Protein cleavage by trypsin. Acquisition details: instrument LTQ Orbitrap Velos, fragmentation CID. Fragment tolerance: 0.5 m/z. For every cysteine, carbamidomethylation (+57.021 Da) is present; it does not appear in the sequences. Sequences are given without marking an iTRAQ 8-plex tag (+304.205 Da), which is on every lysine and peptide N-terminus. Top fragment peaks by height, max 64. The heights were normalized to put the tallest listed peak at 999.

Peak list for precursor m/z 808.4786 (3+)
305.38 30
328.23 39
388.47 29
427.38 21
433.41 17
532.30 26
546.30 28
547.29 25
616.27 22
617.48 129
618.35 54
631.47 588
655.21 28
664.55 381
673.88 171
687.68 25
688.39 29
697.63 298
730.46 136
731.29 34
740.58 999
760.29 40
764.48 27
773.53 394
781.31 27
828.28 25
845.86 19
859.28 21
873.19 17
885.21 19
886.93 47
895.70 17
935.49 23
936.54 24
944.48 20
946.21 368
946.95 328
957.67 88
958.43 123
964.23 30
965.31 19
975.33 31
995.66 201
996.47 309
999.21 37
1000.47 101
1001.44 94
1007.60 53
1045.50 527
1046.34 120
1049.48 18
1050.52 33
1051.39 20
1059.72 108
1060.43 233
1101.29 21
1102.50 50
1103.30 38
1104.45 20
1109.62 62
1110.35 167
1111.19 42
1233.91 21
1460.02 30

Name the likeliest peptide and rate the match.
ELAPLFEELIKVVEVS
Estimated confidence: secure

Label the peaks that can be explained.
[(532.30, "y5"), (617.48, "b8^2+"), (673.88, "b9^2+"), (730.46, "b10^2+"), (946.21, "b11^2+"), (957.67, "b6-H2O"), (995.66, "y15^2+"), (996.47, "b12^2+"), (1045.50, "b13^2+"), (1059.72, "y7-H2O"), (1101.29, "b14-H2O^2+"), (1110.35, "b14^2+"), (1460.02, "b10")]